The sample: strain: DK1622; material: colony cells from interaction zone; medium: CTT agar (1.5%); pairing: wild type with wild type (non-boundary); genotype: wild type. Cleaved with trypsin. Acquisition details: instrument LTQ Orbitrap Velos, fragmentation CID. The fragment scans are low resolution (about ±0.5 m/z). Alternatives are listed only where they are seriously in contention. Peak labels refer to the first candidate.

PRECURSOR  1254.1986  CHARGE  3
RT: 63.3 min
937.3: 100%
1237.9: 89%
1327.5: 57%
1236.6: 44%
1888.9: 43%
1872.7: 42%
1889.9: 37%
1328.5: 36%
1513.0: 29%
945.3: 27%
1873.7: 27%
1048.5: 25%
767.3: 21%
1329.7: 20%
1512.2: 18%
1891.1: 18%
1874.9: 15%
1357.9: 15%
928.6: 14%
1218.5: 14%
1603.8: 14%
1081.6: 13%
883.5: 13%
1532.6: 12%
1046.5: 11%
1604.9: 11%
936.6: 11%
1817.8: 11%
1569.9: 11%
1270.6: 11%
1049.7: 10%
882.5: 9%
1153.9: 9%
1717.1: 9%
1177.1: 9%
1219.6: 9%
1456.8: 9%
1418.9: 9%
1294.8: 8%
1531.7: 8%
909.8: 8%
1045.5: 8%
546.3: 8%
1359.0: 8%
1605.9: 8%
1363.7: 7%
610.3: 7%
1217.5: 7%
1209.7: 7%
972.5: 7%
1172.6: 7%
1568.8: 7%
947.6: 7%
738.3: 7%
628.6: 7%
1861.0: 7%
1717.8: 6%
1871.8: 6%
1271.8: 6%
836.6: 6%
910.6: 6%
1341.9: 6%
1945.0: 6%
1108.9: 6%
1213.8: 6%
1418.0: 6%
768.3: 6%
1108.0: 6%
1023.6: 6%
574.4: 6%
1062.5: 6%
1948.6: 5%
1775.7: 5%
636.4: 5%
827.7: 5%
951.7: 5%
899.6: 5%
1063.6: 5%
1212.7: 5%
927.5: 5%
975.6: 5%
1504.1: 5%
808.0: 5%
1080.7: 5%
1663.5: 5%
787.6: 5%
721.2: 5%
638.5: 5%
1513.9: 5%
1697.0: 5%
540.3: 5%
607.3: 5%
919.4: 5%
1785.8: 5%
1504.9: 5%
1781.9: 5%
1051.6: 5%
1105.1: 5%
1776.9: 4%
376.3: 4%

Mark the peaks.
- y6, 607.3
- y7, 767.3
- y8, 882.5
- y9, 1045.5
- y11, 1270.6
- y12, 1327.5
- y14, 1603.8
- y16, 1775.7
- y17, 1872.7
- y17^2+, 937.3
- y18^2+, 972.5
- y22^2+, 1172.6
- y24^2+, 1236.6
- y30^2+, 1512.2
- b6, 610.3
- b7, 738.3
- b10, 1048.5
- b16, 1531.7
- b19, 1817.8
- b19^2+, 909.8
- b20, 1888.9
- b20^2+, 945.3
- b25^2+, 1217.5
- b27^2+, 1294.8
- b7-17, 721.2
- b20-17, 1871.8
- b31-18^2+, 1568.8
- y7 M+1, 768.3
- b10 M+1, 1049.7
- y12 M+1, 1328.5
- y14 M+1, 1604.9
- y17 M+1, 1873.7
- b20 M+1, 1889.9

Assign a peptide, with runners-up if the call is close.
#1 AYGFGNQPGRPGSGANGQTAPGDFEGPQYDC[Carbamidomethyl]GTGGC[Carbamidomethyl]R (prob. 99%)

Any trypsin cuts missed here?
None.

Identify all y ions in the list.
y6, y7, y8, y9, y11, y12, y14, y16, y17, y18, y22, y24 and y30.

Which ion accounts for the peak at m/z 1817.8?
The m/z 1817.8 peak is b19, meaning the first 19 residues (AYGFGNQPGRPGSGANGQT), charge 1+.